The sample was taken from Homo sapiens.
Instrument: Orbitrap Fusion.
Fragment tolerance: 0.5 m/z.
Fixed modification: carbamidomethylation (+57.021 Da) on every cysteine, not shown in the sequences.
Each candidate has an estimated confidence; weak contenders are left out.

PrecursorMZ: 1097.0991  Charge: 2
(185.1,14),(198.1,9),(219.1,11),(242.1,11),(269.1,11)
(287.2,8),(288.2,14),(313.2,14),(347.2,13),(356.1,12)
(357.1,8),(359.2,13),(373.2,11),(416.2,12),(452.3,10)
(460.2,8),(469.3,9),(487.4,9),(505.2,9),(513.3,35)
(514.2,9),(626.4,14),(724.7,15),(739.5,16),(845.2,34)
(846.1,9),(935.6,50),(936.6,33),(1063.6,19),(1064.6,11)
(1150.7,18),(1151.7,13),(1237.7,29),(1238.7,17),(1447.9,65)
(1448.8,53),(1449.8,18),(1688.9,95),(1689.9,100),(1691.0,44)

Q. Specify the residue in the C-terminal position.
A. That is arginine (R).

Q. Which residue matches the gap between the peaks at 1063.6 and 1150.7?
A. The match is serine (S): gap 87.1, residue mass 87.0.

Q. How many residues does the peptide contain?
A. Number of residues: 21.

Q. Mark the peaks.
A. 185.1 [y1], 219.1 [b2], 313.2 [y2], 347.2 [b3], 416.2 [b4-H2O], 487.4 [b5-H2O], 505.2 [b5], 513.3 [y4], 514.2 [y4 iso1], 626.4 [y5], 724.7 [y13++], 739.5 [y6], 845.2 [y16++], 935.6 [y8], 936.6 [y8 iso1], 1063.6 [y9], 1064.6 [y9 iso1], 1150.7 [y10], 1151.7 [y10 iso1], 1237.7 [y11], 1238.7 [y11 iso1], 1447.9 [y13], 1448.8 [y13 iso1], 1688.9 [y16], 1689.9 [y16 iso1]

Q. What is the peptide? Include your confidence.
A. {"FAQSAPGSPLSSQPVLITVQR(+10.01)": 0.99}

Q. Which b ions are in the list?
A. b2, b3 and b5.